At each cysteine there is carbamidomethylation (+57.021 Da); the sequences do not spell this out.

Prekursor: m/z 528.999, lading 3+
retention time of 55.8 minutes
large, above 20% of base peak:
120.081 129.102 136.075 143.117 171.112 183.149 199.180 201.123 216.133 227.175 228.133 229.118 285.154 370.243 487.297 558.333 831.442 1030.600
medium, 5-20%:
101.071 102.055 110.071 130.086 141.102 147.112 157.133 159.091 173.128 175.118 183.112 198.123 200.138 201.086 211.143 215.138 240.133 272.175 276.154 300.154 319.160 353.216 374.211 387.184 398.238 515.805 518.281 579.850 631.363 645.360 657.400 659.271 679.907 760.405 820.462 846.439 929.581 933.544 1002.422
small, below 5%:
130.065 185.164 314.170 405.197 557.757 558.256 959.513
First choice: ILISKPLYVALAQR (confidence 99%)
PTMs: none
Molecular formula: C75H129N19O18
Calculated mass: 1583.9763 Da
Cleavages seen: 10 of 13
Source protein: Polyadenylate-binding protein (LOC116287372, A0A6P8H2S9)
Protein positions: 360-373
Order taken from the database: I3-S4, A12-Q13
Peak labels:
- imm(Q), 101.071
- imm(Y), 136.075
- y1, 175.118
- a2, 199.180
- b2, 227.175
- y3, 374.211
- y4, 487.297
- y9^2, 515.805
- y5, 558.333
- y10^2, 579.850
- y6, 657.400
- y12^2, 679.907
- y7, 820.462
- y8, 933.544
- y9, 1030.600

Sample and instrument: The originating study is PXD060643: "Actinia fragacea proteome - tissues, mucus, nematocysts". Organism(s): Actinia fragacea. The sample: material: nematocysts; extract: SDT buffer protein extract, trypsin digest. Proteins were subjected to digestion with trypsin. For these measurements the instrument was Q Exactive HF.